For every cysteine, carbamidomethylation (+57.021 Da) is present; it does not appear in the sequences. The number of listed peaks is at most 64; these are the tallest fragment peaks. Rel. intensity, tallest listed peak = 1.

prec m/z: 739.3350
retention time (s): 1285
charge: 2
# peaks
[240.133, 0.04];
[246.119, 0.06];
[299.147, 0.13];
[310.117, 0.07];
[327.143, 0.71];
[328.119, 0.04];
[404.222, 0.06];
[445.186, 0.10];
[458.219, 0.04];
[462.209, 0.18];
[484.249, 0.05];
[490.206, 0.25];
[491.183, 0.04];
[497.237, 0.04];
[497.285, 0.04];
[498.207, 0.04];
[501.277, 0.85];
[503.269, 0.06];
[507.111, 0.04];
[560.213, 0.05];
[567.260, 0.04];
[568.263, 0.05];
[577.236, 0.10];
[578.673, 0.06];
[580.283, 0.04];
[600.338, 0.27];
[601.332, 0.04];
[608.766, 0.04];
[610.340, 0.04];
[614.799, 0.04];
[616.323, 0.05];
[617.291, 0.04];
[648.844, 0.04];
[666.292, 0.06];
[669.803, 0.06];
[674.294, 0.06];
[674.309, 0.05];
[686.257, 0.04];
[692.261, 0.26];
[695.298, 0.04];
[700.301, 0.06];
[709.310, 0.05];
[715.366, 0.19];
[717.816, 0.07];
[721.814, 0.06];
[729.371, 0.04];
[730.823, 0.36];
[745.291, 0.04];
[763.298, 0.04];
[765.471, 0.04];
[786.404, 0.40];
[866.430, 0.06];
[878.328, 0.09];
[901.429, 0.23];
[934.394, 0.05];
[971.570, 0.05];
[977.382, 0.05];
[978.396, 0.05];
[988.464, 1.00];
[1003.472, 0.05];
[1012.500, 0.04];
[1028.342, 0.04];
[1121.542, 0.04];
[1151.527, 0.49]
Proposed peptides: {"(+26)-NWYSDADVPASAR": "80%"}
Precursor neutral mass: 1476.655 Da
Explained peaks:
- 404.222: y4
- 501.277: y5 +P
- 600.338: y6 +V
- 715.366: y7 +D
- 786.404: y8 +A
- 901.429: y9 +D
- 988.464: y10 +S
- 1151.527: y11 +Y
- 327.143: b2 +(+26)-NW
- 490.206: b3 +Y
- 577.236: b4 +S
- 692.261: b5 +D
- 763.298: b6 +A
- 878.328: b7 +D
- 977.382: b8 +V
- 484.249: y5-17
- 567.260: y11-18(2+)
- 310.117: b2-17
- 560.213: b4-17
- 745.291: b6-18
- 299.147: a2
- 462.209: a3
- 730.823: prec-17(2+)

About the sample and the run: The specimen is from Homo sapiens. Conditions of this sample: strain: HIEC-6; treatment: anti-Golm1 (GP73) antibody pull-down; extract: immunoprecipitation. Cleavage enzyme: trypsin. Spectra were acquired on Bruker Daltonics timsTOF series.